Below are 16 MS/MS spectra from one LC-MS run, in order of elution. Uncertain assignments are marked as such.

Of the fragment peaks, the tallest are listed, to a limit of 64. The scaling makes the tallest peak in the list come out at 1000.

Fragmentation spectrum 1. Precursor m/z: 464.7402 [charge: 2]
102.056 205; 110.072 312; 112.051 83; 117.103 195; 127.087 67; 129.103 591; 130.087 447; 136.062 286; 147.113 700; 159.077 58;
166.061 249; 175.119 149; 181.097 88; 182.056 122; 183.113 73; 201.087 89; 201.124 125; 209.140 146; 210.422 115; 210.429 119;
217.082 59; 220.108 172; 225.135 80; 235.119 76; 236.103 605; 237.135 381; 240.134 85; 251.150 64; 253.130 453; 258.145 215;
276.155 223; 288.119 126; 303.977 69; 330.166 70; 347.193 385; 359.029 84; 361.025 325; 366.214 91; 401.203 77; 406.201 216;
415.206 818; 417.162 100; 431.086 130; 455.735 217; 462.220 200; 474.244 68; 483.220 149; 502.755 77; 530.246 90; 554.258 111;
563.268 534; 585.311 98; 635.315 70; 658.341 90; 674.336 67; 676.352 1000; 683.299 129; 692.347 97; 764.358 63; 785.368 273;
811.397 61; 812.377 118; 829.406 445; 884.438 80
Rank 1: VH[+15.9949]LTDAEK
Match confidence: 75%
Alternatives: nothing close
Fragment assignments:
* 102.06 = immonium E
* 110.07 = immonium H
* 129.10 = y1-H2O
* 130.09 = y1-NH3
* 147.11 = y1
* 201.09 = internal AE
* 217.08 = internal TD
* 225.14 = a2
* 235.12 = b2-H2O
* 253.13 = b2
* 258.15 = y2-H2O
* 276.16 = y2
* 288.12 = internal TDA
* 330.17 = y3-NH3
* 347.19 = y3
* 366.21 = b3
* 401.20 = internal LTDA
* 406.20 = y7-H2O(2+)
* 415.21 = y7(2+)
* 417.16 = internal TDAE
* 455.74 = parent-H2O(2+)
* 462.22 = y4
* 483.22 = internal H[+15.9949]LTD
* 563.27 = y5
* 635.32 = b6-H2O
* 658.34 = y6-H2O
* 676.35 = y6
* 764.36 = b7-H2O
* 811.40 = y7-H2O
* 812.38 = y7-NH3
* 829.41 = y7

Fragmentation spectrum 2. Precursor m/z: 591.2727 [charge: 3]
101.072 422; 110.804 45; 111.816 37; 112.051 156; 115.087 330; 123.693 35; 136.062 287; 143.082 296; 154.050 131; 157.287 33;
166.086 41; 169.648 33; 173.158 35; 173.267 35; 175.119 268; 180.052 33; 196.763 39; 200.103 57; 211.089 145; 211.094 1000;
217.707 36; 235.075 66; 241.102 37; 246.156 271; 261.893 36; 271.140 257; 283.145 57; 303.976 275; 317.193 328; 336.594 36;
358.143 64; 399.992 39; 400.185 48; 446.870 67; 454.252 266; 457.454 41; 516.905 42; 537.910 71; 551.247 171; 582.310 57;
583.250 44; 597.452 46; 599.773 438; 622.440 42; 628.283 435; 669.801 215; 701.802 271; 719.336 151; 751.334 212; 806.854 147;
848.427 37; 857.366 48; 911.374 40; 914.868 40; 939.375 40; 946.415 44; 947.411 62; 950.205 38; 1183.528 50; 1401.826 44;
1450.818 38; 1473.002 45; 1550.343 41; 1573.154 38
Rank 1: AAQVM[+15.9949]GPPDRC[+47.9847]QHAAR
Match confidence: 85%
Alternatives: nothing close
PTMs: oxidation on M5 and trioxidation on C11; Molecular formula: C69H114N26O25S2; Share of listed intensity explained: 56%
Fragment assignments:
* 101.07 = immonium Q
* 115.09 = a2
* 143.08 = b2
* 175.12 = y1
* 200.10 = internal AQ
* 246.16 = y2
* 271.14 = b3
* 283.15 = y5-NH3(2+)
* 317.19 = y3
* 454.25 = y4
* 551.25 = y9(2+)
* 582.31 = y5
* 599.77 = y10(2+)
* 628.28 = y11(2+)
* 669.80 = y12-CH4SO(2+)
* 701.80 = y12(2+)
* 719.34 = y13-CH4SO(2+)
* 751.33 = y13(2+)
* 806.85 = y14-NH3(2+)

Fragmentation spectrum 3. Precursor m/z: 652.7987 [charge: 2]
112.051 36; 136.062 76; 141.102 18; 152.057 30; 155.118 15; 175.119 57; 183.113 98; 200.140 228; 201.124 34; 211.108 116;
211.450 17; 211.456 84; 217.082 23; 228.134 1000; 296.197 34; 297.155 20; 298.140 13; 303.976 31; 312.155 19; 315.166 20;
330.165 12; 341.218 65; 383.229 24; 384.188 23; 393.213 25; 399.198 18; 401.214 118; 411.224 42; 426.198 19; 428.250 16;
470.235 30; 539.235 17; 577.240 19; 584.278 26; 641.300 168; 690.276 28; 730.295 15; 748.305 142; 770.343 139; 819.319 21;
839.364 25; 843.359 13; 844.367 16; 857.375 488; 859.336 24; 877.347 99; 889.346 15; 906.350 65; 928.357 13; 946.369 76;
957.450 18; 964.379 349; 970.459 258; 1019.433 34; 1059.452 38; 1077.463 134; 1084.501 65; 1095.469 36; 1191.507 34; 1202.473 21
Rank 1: INISEGNC[+57.0215]P[+15.9949]ER
Match confidence: 60%
Alternatives: nothing close
Fragment assignments:
* 175.12 = y1
* 183.11 = internal IS-H2O
* 200.14 = a2
* 201.12 = internal IS
* 211.11 = b2-NH3
* 217.08 = internal SE
* 228.13 = b2
* 297.16 = internal NIS-H2O
* 312.16 = internal ISE-H2O
* 315.17 = internal NIS
* 330.17 = internal ISE
* 341.22 = b3
* 399.20 = y3-H2O
* 411.22 = b4-NH3
* 428.25 = b4
* 539.24 = y9(2+)
* 577.24 = y4
* 730.30 = y6-H2O
* 748.31 = y6
* 859.34 = y7-H2O
* 877.35 = y7
* 946.37 = y8-H2O
* 964.38 = y8
* 1059.45 = y9-H2O
* 1077.46 = y9
* 1191.51 = y10

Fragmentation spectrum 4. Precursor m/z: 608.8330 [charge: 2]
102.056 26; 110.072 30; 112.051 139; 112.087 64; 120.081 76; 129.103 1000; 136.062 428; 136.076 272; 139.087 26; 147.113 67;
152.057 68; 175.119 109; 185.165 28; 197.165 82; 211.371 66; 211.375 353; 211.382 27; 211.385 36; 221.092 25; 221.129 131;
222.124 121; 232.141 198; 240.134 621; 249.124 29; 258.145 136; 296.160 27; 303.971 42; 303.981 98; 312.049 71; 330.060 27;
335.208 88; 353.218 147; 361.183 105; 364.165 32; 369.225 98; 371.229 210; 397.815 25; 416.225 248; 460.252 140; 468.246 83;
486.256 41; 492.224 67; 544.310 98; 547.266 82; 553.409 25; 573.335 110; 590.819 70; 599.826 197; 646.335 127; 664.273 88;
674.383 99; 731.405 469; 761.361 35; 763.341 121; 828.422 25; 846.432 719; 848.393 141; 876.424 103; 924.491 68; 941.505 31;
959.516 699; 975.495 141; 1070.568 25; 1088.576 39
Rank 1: EKLN[+0.9840]GTIVEGR
Match confidence: 99%
Alternatives: nothing close
PTMs: deamidation on N4; Molecular formula: C51H89N15O19; Share of listed intensity explained: 47%
Fragment assignments:
* 102.06 = a1
* 112.09 = immonium R-NH3
* 175.12 = y1
* 232.14 = y2
* 240.13 = b2-H2O
* 258.15 = b2
* 353.22 = b3-H2O
* 361.18 = y3
* 371.23 = b3
* 460.25 = y4
* 468.25 = b4-H2O
* 486.26 = b4
* 544.31 = y10(2+)
* 573.34 = y5
* 599.83 = parent-H2O(2+)
* 674.38 = y6
* 731.41 = y7
* 828.42 = y8-H2O
* 846.43 = y8
* 941.51 = y9-H2O
* 959.52 = y9

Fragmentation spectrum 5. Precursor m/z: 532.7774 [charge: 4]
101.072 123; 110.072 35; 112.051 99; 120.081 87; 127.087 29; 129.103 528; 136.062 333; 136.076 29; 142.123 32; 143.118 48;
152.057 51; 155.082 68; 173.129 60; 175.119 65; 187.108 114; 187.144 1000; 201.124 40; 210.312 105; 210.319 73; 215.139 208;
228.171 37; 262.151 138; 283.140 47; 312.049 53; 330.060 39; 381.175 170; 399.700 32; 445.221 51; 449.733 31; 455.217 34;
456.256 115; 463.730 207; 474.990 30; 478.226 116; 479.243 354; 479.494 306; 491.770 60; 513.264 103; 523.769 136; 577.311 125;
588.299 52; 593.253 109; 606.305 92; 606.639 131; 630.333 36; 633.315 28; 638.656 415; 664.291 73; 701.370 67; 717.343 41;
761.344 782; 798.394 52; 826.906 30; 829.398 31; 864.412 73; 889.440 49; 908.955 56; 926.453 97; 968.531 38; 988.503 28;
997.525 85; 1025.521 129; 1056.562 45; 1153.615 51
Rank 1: TLPGM[+31.9898]NRPIQVKPADSESR
Match confidence: 80%
Alternatives: nothing close
Fragment assignments:
* 101.07 = immonium Q
* 127.09 = internal PG-CO
* 155.08 = internal PG
* 175.12 = y1
* 187.14 = a2
* 215.14 = b2
* 228.17 = internal VK
* 262.15 = y2
* 381.18 = y7(2+)
* 445.22 = y8(2+)
* 478.23 = y4
* 479.24 = y17(4+)
* 479.49 = y17(4+) iso1
* 593.25 = y5
* 606.31 = y16(3+)
* 606.64 = y16(3+) iso1
* 638.66 = y17(3+)
* 664.29 = y6
* 761.34 = y7
* 889.44 = y8
* 908.96 = y16(2+)
* 988.50 = y9

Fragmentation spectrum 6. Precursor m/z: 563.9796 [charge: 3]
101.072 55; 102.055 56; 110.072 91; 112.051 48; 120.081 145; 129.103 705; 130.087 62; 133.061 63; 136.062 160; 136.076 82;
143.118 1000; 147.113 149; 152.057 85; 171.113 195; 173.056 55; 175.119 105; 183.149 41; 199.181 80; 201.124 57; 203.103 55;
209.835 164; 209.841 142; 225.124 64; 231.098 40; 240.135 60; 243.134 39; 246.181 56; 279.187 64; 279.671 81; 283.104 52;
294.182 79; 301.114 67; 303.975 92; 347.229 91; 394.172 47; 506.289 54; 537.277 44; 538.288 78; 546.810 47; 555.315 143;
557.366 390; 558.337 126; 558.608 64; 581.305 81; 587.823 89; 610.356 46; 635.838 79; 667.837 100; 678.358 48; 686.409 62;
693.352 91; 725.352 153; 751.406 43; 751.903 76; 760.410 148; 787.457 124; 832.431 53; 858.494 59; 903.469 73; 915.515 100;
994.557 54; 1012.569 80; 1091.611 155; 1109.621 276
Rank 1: GLNGQ[-17.0265]KPPGATEPITVK
Match confidence: 40%
Alternatives: GLN[-17.0265]GQKPPGATEPITVK, 30%
Positional isomers that this scan does not fully resolve.
Fragment assignments for the first candidate:
* 102.06 = immonium E
* 129.10 = y1-H2O
* 130.09 = y1-NH3
* 143.12 = a2
* 147.11 = y1
* 171.11 = b2
* 201.12 = internal TV
* 203.10 = internal TE-CO
* 231.10 = internal TE
* 240.14 = internal Q[-17.0265]K
* 246.18 = y2
* 279.19 = y5(2+)
* 283.10 = internal NGQ[-17.0265]
* 347.23 = y3
* 555.32 = y11(2+)
* 557.37 = y5
* 581.31 = b6
* 610.36 = y12-H2O(2+)
* 678.36 = b7
* 686.41 = y6
* 751.41 = y15-H2O(2+)
* 751.90 = y15-NH3(2+)
* 760.41 = y15(2+)
* 787.46 = y7
* 832.43 = b9
* 858.49 = y8
* 903.47 = b10
* 915.52 = y9
* 994.56 = y10-H2O
* 1012.57 = y10
* 1091.61 = y11-H2O
* 1109.62 = y11

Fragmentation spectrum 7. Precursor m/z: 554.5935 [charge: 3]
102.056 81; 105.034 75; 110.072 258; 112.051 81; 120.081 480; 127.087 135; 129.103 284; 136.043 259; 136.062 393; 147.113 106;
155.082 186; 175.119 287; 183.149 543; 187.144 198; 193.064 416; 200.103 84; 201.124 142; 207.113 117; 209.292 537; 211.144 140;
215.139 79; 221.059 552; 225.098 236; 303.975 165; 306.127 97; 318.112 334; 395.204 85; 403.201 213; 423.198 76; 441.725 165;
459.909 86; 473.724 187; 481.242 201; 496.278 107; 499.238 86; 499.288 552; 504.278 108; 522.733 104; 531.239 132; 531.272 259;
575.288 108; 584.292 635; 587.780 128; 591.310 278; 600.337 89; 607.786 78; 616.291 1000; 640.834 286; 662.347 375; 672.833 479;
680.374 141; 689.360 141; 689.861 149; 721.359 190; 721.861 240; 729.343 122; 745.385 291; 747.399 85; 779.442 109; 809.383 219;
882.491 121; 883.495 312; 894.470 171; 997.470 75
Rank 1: M[+31.9898]GPLGLDHM[+15.9949]ASSIER
Match confidence: 90%
Alternatives: nothing close
PTMs: dioxidation on M1 and oxidation on M9; Molecular formula: C67H112N20O25S2; Share of listed intensity explained: 54%
Fragment assignments:
* 102.06 = immonium E
* 110.07 = immonium H
* 136.04 = a1
* 175.12 = y1
* 193.06 = a2
* 221.06 = b2
* 318.11 = b3
* 423.20 = internal GLDH
* 441.73 = y8-CH4SO(2+)
* 473.72 = y8(2+)
* 481.24 = y13(3+)
* 496.28 = internal PLGLD
* 499.24 = y9-CH4SO(2+)
* 504.28 = y4
* 531.24 = y9(2+)
* 584.29 = y11-CH4SO(2+)
* 587.78 = y10(2+)
* 591.31 = y5
* 616.29 = y11(2+)
* 640.83 = y12-CH4SO(2+)
* 662.35 = y6
* 672.83 = y12(2+)
* 689.36 = y13-CH4SO(2+)
* 689.86 = y13-CH4SO(2+) iso1
* 721.36 = y13(2+)
* 721.86 = y13(2+) iso1
* 745.39 = y7-CH4SO
* 809.38 = y7
* 997.47 = y9-CH4SO

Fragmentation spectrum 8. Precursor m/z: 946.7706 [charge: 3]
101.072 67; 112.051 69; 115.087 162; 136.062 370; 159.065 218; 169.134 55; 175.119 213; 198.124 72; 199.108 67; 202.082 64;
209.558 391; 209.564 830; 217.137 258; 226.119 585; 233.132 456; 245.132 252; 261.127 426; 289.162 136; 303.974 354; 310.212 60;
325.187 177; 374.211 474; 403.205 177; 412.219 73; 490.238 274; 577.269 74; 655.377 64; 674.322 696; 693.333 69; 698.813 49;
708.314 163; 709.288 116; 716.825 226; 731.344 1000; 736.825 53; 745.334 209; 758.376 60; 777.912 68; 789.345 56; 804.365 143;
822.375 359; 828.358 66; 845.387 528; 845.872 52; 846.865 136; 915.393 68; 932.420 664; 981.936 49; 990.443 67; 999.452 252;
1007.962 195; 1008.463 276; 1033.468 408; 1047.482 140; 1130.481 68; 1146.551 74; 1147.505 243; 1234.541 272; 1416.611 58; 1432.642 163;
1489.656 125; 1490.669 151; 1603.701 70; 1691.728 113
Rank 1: M[+15.9949]IISTMEPQVSNGPTSNTSNGPSSNNR selected as M+2
Match confidence: 95%
Alternatives: nothing close
PTMs: oxidation on M1; Molecular formula: C112H186N36O46S2; Share of listed intensity explained: 73%
Fragment assignments:
* 101.07 = immonium Q
* 175.12 = y1
* 198.12 = internal PQ-CO
* 199.11 = internal PT
* 202.08 = internal SN
* 226.12 = internal PQ
* 233.13 = a2
* 261.13 = b2
* 289.16 = y2
* 310.21 = b3-CH4SO
* 325.19 = internal PQV
* 374.21 = b3
* 403.21 = y3
* 412.22 = internal PQVS
* 490.24 = y4
* 577.27 = y5
* 674.32 = y6
* 693.33 = b6
* 708.31 = y14-NH3(2+)
* 716.83 = y14(2+)
* 731.34 = y7
* 736.83 = y15-NH3(2+)
* 745.33 = y15(2+)
* 758.38 = b7-CH4SO
* 804.37 = b7-H2O
* 822.38 = b7
* 828.36 = y8-NH3
* 845.39 = y8
* 845.87 = y17(2+)
* 915.39 = y9-NH3
* 932.42 = y9
* 999.45 = y20-NH3(2+)
* 1007.96 = y20(2+)
* 1008.46 = y20(2+) iso1
* 1033.47 = y10
* 1047.48 = b9
* 1130.48 = y11-NH3
* 1146.55 = b10
* 1147.51 = y11
* 1234.54 = y12
* 1432.64 = y14
* 1489.66 = y15
* 1490.67 = y15 iso1
* 1603.70 = y16

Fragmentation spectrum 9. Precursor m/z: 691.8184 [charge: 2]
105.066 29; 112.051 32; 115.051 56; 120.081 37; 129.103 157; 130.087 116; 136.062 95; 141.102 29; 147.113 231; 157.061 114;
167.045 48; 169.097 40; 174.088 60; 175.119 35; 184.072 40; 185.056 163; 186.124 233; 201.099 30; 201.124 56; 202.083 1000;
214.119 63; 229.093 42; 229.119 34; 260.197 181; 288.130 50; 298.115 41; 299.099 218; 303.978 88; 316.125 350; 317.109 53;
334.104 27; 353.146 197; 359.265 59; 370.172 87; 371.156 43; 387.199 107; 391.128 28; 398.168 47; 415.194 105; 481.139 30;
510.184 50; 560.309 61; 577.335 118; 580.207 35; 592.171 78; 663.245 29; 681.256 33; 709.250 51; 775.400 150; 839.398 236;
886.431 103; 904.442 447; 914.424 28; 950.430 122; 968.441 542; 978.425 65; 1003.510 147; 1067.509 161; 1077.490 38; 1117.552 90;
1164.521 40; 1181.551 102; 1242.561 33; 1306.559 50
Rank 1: SNNVEM[+15.9949]DW[+31.9898]VLK
Match confidence: 90%
Alternatives: nothing close
PTMs: oxidation on M6 and dioxidation on W8; Molecular formula: C58H91N15O22S; Share of listed intensity explained: 78%
Fragment assignments:
* 129.10 = y1-H2O
* 130.09 = y1-NH3
* 147.11 = y1
* 174.09 = a2
* 184.07 = b2-H2O
* 185.06 = b2-NH3
* 186.12 = internal NV-CO
* 201.10 = internal NN-CO
* 201.12 = internal VE-CO
* 202.08 = b2
* 214.12 = internal NV
* 229.09 = internal NN
* 229.12 = internal VE
* 260.20 = y2
* 288.13 = a3
* 298.12 = b3-H2O
* 299.10 = b3-NH3
* 316.13 = b3
* 334.10 = internal DW[+31.9898]
* 359.27 = y3
* 387.20 = a4
* 398.17 = b4-NH3
* 415.19 = b4
* 481.14 = internal M[+15.9949]DW[+31.9898]
* 560.31 = y4-NH3
* 577.34 = y4
* 580.21 = internal M[+15.9949]DW[+31.9898]V
* 775.40 = y6-CH4SO
* 839.40 = y6
* 904.44 = y7-CH4SO
* 950.43 = y7-H2O
* 968.44 = y7
* 1003.51 = y8-CH4SO
* 1067.51 = y8
* 1117.55 = y9-CH4SO
* 1164.52 = y9-NH3
* 1181.55 = y9

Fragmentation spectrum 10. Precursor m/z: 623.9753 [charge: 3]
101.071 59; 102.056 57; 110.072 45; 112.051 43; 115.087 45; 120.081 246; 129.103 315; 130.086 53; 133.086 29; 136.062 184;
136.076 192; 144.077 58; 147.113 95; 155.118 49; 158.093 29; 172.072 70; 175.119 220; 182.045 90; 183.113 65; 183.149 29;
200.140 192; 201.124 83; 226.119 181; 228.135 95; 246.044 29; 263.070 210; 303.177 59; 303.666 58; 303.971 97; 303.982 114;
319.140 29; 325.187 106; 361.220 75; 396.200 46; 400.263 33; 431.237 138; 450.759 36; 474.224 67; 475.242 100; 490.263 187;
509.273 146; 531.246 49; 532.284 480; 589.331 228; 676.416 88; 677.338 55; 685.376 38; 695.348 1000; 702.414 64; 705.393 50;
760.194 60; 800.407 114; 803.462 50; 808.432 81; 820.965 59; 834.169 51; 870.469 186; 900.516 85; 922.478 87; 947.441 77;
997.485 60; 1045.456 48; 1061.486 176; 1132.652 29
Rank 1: NGFRPLDM[+15.9949]NLYTQQR selected as M+1
Match confidence: 99%
Alternatives: nothing close
PTMs: oxidation on M8; Molecular formula: C80H125N25O25S; Share of listed intensity explained: 55%
Fragment assignments:
* 101.07 = immonium Q
* 120.08 = immonium F
* 136.08 = immonium Y
* 144.08 = a2
* 158.09 = y1-NH3
* 172.07 = b2
* 175.12 = y1
* 200.14 = internal NL-CO
* 228.14 = internal NL
* 263.07 = internal DM[+15.9949]
* 303.18 = y2
* 319.14 = b3
* 431.24 = y3
* 474.22 = b8(2+)
* 475.24 = b4
* 531.25 = b9(2+)
* 532.28 = y4
* 677.34 = y5-H2O
* 685.38 = b6
* 695.35 = y5
* 800.41 = b7
* 808.43 = y6
* 922.48 = y7
* 947.44 = b8
* 997.49 = b9-CH4SO
* 1061.49 = b9

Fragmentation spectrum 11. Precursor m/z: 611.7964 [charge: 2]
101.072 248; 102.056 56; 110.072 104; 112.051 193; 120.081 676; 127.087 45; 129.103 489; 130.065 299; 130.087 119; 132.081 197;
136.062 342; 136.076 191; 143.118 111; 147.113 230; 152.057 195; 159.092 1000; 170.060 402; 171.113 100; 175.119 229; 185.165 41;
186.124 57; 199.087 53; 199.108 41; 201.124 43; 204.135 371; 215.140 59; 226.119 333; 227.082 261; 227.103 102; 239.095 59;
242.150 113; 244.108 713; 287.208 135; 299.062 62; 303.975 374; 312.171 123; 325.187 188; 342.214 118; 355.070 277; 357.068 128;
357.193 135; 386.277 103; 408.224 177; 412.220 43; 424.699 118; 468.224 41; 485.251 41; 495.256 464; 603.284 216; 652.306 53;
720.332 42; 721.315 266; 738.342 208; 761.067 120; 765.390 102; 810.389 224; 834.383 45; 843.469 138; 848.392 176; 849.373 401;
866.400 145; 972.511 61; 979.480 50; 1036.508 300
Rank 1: WGIQQN[+0.9840]SGFGK
Match confidence: 95%
Alternatives: nothing close
PTMs: deamidation on N6; Molecular formula: C55H79N15O17; Share of listed intensity explained: 56%
Fragment assignments:
* 101.07 = immonium Q
* 120.08 = immonium F
* 129.10 = y1-H2O
* 130.09 = y1-NH3
* 143.12 = internal GI-CO
* 147.11 = y1
* 159.09 = immonium W
* 171.11 = internal GI
* 186.12 = y2-H2O
* 204.14 = y2
* 242.15 = internal IQ
* 244.11 = b2
* 357.19 = b3
* 408.22 = y4
* 424.70 = y8-H2O(2+)
* 468.22 = b4-NH3
* 485.25 = b4
* 495.26 = y5
* 603.28 = parent-NH3(2+)
* 720.33 = y7-H2O
* 721.32 = y7-NH3
* 738.34 = y7
* 848.39 = y8-H2O
* 849.37 = y8-NH3
* 866.40 = y8
* 979.48 = y9
* 1036.51 = y10

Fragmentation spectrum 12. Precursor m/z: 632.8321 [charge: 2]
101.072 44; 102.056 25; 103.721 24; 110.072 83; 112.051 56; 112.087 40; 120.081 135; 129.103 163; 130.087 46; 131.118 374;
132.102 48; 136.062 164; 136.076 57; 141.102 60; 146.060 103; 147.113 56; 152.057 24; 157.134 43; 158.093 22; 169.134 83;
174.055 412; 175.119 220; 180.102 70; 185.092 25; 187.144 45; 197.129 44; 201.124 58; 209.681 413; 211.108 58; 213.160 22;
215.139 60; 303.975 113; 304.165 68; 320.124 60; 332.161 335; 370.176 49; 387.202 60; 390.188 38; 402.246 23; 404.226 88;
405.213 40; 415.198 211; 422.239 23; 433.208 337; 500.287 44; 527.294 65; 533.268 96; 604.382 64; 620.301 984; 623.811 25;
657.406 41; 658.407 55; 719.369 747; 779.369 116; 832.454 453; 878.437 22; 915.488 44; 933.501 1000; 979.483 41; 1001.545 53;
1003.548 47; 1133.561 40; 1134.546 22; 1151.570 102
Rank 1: LW[+31.9898]TLVSEQTR
Match confidence: 90%
Alternatives: nothing close
PTMs: dioxidation on W2; Molecular formula: C55H89N15O19; Share of listed intensity explained: 61%
Fragment assignments:
* 101.07 = immonium Q
* 102.06 = immonium E
* 112.09 = immonium R-NH3
* 158.09 = y1-NH3
* 175.12 = y1
* 187.14 = internal TL-CO
* 197.13 = internal TL-H2O
* 213.16 = internal LV
* 215.14 = internal TL
* 304.17 = a2
* 320.12 = internal W[+31.9898]T
* 332.16 = b2
* 387.20 = y3-NH3
* 404.23 = y3
* 405.21 = a3
* 415.20 = b3-H2O
* 433.21 = b3
* 533.27 = y4
* 620.30 = y5
* 719.37 = y6
* 832.45 = y7
* 915.49 = y8-H2O
* 933.50 = y8
* 1133.56 = y9-H2O
* 1134.55 = y9-NH3
* 1151.57 = y9

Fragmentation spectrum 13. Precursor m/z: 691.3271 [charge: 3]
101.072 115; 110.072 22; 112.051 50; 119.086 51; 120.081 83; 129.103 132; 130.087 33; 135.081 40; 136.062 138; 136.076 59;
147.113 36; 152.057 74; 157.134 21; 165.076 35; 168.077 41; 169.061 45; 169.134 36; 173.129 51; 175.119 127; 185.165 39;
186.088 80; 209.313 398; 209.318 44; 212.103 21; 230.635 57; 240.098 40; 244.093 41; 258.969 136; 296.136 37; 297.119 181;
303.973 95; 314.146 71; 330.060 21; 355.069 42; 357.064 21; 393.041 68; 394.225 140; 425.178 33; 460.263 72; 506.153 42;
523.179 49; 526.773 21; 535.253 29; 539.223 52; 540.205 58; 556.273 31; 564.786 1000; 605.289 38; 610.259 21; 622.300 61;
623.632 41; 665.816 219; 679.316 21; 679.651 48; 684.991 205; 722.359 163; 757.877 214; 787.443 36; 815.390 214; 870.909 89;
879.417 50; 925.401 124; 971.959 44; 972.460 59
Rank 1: QGQQDALSDPEDVLDRER selected as M+1
Match confidence: 99%
Alternatives: nothing close
PTMs: none; Molecular formula: C83H135N27O35; Share of listed intensity explained: 64%
Fragment assignments:
* 101.07 = a1
* 168.08 = b2-H2O
* 169.06 = b2-NH3
* 175.12 = y1
* 186.09 = b2
* 230.64 = y3(2+)
* 244.09 = internal QD
* 296.14 = b3-H2O
* 297.12 = b3-NH3
* 314.15 = b3
* 394.23 = y6(2+)
* 425.18 = b4-NH3
* 460.26 = y3
* 539.22 = b5-H2O
* 540.21 = b5-NH3
* 556.27 = y9-NH3(2+)
* 564.79 = y9(2+)
* 610.26 = b6-H2O
* 622.30 = y10(2+)
* 665.82 = y11(2+)
* 684.99 = parent-H2O(3+)
* 722.36 = y12(2+)
* 757.88 = y13(2+)
* 787.44 = y6
* 815.39 = y14(2+)
* 870.91 = y15-NH3(2+)
* 879.42 = y15(2+)
* 925.40 = b9-H2O
* 971.96 = y17(2+)
* 972.46 = y17(2+) iso1

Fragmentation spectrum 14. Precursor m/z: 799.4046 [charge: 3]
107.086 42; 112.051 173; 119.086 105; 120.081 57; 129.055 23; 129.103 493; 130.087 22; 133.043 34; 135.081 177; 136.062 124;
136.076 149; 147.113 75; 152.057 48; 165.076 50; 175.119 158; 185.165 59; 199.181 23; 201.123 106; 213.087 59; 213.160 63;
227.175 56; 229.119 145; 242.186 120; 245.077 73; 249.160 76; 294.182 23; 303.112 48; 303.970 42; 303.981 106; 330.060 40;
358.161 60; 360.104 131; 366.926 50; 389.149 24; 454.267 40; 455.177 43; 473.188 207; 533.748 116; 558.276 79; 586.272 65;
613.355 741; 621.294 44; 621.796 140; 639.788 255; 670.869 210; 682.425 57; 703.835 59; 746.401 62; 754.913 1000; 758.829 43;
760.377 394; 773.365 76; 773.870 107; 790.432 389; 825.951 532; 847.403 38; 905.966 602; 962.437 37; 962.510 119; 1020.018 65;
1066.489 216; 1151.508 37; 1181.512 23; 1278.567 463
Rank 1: LDEDLC[+57.0215]AAPAN[+0.9840]GGSVSRPPVTLR
Match confidence: 99%
Alternatives: nothing close
PTMs: carbamidomethylation on C6 and deamidation on N11; Molecular formula: C100H166N30O36S; Share of listed intensity explained: 54%
Fragment assignments:
* 133.04 = immonium C(cam)
* 175.12 = y1
* 201.12 = a2
* 229.12 = b2
* 245.08 = internal DE
* 294.18 = internal PPV
* 303.11 = internal C[+57.0215]AA
* 358.16 = b3
* 360.10 = internal DED
* 389.15 = internal DLC[+57.0215]
* 455.18 = b4-H2O
* 473.19 = b4
* 558.28 = a5
* 586.27 = b5
* 613.36 = y12(2+)
* 670.87 = y13(2+)
* 682.43 = y6
* 746.40 = y15-NH3(2+)
* 754.91 = y15(2+)
* 790.43 = y16(2+)
* 825.95 = y17(2+)
* 905.97 = y18(2+)
* 962.51 = y19(2+)
* 1020.02 = y20(2+)

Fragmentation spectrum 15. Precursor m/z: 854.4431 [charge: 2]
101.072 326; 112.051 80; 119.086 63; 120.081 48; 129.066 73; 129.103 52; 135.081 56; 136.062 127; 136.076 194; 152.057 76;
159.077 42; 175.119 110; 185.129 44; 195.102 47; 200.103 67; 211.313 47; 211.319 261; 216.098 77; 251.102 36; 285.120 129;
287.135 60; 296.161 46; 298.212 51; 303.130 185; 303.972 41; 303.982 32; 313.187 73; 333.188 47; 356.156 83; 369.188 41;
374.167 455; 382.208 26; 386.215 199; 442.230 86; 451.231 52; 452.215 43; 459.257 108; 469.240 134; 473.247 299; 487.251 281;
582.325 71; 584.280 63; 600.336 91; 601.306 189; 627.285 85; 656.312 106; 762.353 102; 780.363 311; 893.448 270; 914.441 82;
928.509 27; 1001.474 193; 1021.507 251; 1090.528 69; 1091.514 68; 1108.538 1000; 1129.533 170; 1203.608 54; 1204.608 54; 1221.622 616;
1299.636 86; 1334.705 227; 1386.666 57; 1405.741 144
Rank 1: no peptide assigned

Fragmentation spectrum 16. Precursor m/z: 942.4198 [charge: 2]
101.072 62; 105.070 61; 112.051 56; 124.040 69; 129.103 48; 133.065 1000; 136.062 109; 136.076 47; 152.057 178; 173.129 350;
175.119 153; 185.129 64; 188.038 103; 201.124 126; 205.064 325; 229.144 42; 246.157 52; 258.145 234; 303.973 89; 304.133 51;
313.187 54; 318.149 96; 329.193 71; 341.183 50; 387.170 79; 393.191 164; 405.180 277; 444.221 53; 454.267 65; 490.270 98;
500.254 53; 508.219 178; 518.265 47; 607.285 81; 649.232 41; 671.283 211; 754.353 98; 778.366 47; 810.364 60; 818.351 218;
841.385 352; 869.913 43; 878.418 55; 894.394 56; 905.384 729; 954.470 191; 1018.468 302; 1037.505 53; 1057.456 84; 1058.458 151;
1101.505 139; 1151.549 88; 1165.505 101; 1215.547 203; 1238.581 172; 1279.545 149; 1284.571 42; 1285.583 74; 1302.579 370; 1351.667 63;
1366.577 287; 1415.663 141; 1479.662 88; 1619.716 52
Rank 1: TVGMLSNM[+31.9898]ISFYDM[+15.9949]AR
Match confidence: 75%
Alternatives: TVGM[+31.9898]LSNMISFYDM[+15.9949]AR, 15%
Positional isomers that this scan does not fully resolve.
Fragment assignments for the first candidate:
* 136.08 = immonium Y
* 173.13 = a2
* 175.12 = y1
* 201.12 = b2
* 246.16 = y2
* 258.15 = b3
* 329.19 = y3-CH4SO
* 393.19 = y3
* 444.22 = y4-CH4SO
* 508.22 = y4
* 607.29 = y5-CH4SO
* 671.28 = y5
* 754.35 = y6-CH4SO
* 818.35 = y6
* 841.39 = y7-CH4SO
* 905.38 = y7
* 954.47 = y8-CH4SO
* 1018.47 = y8
* 1619.72 = y14-CH4SO

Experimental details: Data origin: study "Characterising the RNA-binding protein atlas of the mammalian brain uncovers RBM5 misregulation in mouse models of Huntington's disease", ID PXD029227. The sample analysed here came from Mus musculus. Experimental condition: material: brain hemisphere dissociated cells; genotype: wild type (R6/2 littermate); treatment: UV cross-linked (254 nm); extract: oligo(dT) pull-down of RNA-bound peptides; method: Q Exactive HF, C18 nanoLC, DDA. The digest was prepared with trypsin. For these spectra the fragmentation method was HCD.